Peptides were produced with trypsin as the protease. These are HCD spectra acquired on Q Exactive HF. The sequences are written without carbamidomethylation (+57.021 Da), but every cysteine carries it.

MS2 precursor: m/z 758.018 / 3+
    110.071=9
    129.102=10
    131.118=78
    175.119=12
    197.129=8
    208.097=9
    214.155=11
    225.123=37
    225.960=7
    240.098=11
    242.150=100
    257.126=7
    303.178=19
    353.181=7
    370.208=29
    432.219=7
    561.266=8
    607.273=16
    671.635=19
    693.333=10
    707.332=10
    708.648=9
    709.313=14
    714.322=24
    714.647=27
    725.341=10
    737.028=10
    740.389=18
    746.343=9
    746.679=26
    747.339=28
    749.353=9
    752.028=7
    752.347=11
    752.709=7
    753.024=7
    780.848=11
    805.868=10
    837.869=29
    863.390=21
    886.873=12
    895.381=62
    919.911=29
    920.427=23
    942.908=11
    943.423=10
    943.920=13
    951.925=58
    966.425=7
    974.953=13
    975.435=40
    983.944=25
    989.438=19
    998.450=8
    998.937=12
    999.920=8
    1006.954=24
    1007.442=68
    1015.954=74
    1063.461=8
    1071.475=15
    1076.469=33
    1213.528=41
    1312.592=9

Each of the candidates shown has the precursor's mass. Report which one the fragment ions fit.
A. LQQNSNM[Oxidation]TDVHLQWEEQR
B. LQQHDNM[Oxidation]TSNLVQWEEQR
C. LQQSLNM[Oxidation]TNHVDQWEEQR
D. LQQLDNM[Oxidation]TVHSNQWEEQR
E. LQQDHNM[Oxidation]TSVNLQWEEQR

D. Matching the b and y ions to the spectrum gives 9 for A, 9 for B, 9 for C, 18 for D and 9 for E.

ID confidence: high
Annotation: 242.150 (b(2)), 1015.954 (y(16)(2+)), 1007.442 (y(16)-17(2+)), 895.381 (y(14)(2+)), 951.925 (y(15)(2+)), 1213.528 (y(9)), 225.123 (b(2)-17), 1076.469 (y(8)), 837.869 (y(13)(2+)), 370.208 (b(3)), 747.339 (y(5)), 1006.954 (y(16)-18(2+)), 989.438 (y(7)), 303.178 (y(2)), 607.273 (y(9)(2+)), 1071.475 (y(17)-17(2+)), 175.119 (y(1)), 886.873 (y(14)-17(2+)), 752.347 (parent-17(3+)), 942.908 (y(15)-18(2+)), 214.155 (a(2)), 780.848 (y(12)(2+)), 805.868 (y(13)-64(2+)), 943.423 (b(8)-17), 707.332 (y(11)(2+)), 208.097 (y(3)-17(2+)), 110.071 (imm H), 1312.592 (y(10)), 561.266 (y(4)), 353.181 (b(3)-17), 432.219 (y(3)), 257.126 (QQ internal)